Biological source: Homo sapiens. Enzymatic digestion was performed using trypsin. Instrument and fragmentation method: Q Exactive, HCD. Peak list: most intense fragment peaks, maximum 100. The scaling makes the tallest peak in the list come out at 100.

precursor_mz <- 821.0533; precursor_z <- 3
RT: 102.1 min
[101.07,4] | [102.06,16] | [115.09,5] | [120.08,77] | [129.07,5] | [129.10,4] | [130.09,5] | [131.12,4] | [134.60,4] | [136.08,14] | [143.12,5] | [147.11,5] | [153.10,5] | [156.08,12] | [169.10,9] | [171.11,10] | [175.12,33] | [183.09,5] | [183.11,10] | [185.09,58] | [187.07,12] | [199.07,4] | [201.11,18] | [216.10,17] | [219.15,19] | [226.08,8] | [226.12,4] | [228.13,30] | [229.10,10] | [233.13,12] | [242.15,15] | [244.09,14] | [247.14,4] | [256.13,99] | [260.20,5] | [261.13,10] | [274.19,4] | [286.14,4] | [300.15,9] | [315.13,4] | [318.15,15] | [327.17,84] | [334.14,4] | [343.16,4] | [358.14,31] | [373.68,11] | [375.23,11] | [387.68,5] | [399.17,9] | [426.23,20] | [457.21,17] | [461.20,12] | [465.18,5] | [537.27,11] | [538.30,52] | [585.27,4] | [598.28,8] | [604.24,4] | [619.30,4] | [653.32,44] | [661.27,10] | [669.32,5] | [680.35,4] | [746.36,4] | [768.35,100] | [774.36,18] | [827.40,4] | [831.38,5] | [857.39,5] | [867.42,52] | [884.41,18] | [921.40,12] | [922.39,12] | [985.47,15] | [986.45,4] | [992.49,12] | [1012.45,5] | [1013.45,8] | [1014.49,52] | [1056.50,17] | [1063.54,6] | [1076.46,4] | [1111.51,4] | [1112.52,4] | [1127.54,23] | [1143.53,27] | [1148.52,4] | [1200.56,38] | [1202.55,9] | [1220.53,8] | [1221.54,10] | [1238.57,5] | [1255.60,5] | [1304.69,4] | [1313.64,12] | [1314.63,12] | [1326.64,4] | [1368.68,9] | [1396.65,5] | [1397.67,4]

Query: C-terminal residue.
Arginine, symbol R.

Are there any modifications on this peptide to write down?
Yes, the peptide carries oxidation on M8 and oxidation on M11.

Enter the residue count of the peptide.
22 amino acid residues.

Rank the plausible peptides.
AGVPMEVM[Oxidation]GLM[Oxidation]LGEFVDDYTVR (prob. 0.90); else AGVPM[Oxidation]EVMGLM[Oxidation]LGEFVDDYTVR (prob. 0.10)
Too few site-determining ions to place the modification firmly.

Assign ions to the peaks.
101.07 -> a2 | 102.06 -> E immonium | 120.08 -> F immonium | 129.07 -> b2 | 136.08 -> Y immonium | 143.12 -> int(GL-CO) | 171.11 -> int(GL) | 175.12 -> y1 | 187.07 -> int(GE) | 201.11 -> int(PM-CO) | 219.15 -> int(FV-CO) | 228.13 -> b3 | 229.10 -> int(PM) | 233.13 -> int(LM[Oxidation]-CO) | 247.14 -> int(FV) | 261.13 -> int(LM[Oxidation]) | 274.19 -> y2 | 300.15 -> int(LGE) | 318.15 -> int(M[Oxidation]GL) | 327.17 -> y5^2 | 334.14 -> int(GEF) | 358.14 -> int(PME) | 375.23 -> y3 | 457.21 -> int(VPME) | 465.18 -> int(M[Oxidation]GLM[Oxidation]) | 538.30 -> y4 | 585.27 -> b6 | 653.32 -> y5 | 661.27 -> int(PMEVM[Oxidation]G) | 768.35 -> y6 | 831.38 -> b8 | 867.42 -> y7 | 1014.49 -> y8 | 1143.53 -> y9 | 1148.52 -> b11 | 1200.56 -> y10 | 1313.64 -> y11